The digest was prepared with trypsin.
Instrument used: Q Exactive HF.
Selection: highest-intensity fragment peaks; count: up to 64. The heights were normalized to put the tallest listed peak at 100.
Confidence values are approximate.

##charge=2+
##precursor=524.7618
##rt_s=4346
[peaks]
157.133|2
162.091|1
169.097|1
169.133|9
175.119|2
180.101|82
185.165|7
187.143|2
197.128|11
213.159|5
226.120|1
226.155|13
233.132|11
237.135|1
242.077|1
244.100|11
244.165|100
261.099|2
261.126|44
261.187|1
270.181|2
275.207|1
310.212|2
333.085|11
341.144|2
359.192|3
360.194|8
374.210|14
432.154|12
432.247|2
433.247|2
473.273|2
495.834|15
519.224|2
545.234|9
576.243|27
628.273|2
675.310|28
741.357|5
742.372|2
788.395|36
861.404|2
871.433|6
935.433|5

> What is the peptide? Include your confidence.
1. IM[Oxidation]IVGC[Carbamidomethyl]DPK - 99%

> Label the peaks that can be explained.
244.17,y2
359.19,y3
519.22,y4
576.24,y5
675.31,y6
788.40,y7
935.43,y8
261.13,b2
374.21,b3
473.27,b4
226.16,y2-H2O
871.43,y8-CH4SO
197.13,b2-CH4SO
310.21,b3-CH4SO
741.36,b7-CH4SO
233.13,a2
185.17,int IV-CO
213.16,int IV
270.18,int IVG
333.09,int GC[Carbamidomethyl]D
360.19,int M[Oxidation]IV
432.15,int VGC[Carbamidomethyl]D

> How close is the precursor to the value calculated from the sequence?
Calculation gives m/z 524.7619, hence an error of -0.2 ppm.